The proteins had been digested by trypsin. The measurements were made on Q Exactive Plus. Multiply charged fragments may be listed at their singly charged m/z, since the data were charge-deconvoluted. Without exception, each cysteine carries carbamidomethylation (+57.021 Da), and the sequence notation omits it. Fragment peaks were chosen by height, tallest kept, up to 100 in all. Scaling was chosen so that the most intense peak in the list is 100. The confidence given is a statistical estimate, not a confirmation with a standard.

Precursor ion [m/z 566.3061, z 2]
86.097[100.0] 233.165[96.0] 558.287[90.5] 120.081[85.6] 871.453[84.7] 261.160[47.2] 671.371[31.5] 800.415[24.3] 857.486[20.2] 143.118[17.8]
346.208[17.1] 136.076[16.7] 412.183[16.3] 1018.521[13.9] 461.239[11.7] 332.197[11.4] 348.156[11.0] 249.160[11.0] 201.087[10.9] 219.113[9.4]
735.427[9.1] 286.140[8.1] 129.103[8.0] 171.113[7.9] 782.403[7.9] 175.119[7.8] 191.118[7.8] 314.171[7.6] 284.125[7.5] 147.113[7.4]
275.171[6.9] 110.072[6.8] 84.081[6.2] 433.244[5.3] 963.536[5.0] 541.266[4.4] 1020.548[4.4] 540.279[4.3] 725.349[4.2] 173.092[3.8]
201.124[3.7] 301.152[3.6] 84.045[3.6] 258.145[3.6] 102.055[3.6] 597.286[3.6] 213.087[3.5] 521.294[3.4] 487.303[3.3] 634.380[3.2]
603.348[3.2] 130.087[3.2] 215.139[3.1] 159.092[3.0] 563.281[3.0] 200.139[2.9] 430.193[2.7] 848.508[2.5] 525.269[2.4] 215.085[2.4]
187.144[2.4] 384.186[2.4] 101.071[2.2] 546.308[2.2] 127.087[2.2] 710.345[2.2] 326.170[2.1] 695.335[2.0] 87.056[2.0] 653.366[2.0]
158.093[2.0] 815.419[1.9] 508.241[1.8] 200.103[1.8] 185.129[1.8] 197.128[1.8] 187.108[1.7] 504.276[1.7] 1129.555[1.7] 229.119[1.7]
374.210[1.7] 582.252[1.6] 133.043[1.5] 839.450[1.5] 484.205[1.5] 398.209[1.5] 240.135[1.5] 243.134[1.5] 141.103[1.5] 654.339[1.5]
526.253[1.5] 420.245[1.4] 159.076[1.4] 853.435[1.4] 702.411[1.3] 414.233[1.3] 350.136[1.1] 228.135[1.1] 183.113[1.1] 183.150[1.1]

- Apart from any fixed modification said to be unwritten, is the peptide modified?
  None to report.

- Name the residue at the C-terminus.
  Residue: lysine (K).

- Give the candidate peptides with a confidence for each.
  LFAELPDAQK (confidence 99%)

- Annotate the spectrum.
  84.045	E-H2O immonium
84.081	K-NH3 immonium
86.097	L/I immonium
101.071	Q immonium
102.055	E immonium
120.081	F immonium
129.103	y(1)-H2O
130.087	y(1)-NH3
147.113	y(1)
173.092	int AE-CO
191.118	int FA-CO
200.103	int AQ
201.087	int AE
213.087	int PD
215.139	int EL-CO
219.113	int FA
233.165	a(2)
243.134	int EL
258.145	y(2)-NH3
261.160	b(2)
275.171	y(2)
284.125	int PDA
314.171	int AEL
326.170	int LPD
332.197	b(3)
346.208	y(3)
348.156	int FAE
412.183	int PDAQ
433.244	a(4)
461.239	b(4)
540.279	y(5)-H2O
541.266	y(5)-NH3
558.287	y(5)
653.366	b(6)-H2O
654.339	y(6)-NH3
671.371	b(6)
782.403	y(7)-H2O
800.415	y(7)
853.435	y(8)-H2O
871.453	y(8)
1018.521	y(9)

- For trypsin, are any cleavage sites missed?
  No, none.

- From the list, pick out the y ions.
  y1, y2, y3, y5, y7, y8 and y9.

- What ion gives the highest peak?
  The ion L/I immonium accounts for m/z 86.097: the immonium ion of leucine or isoleucine.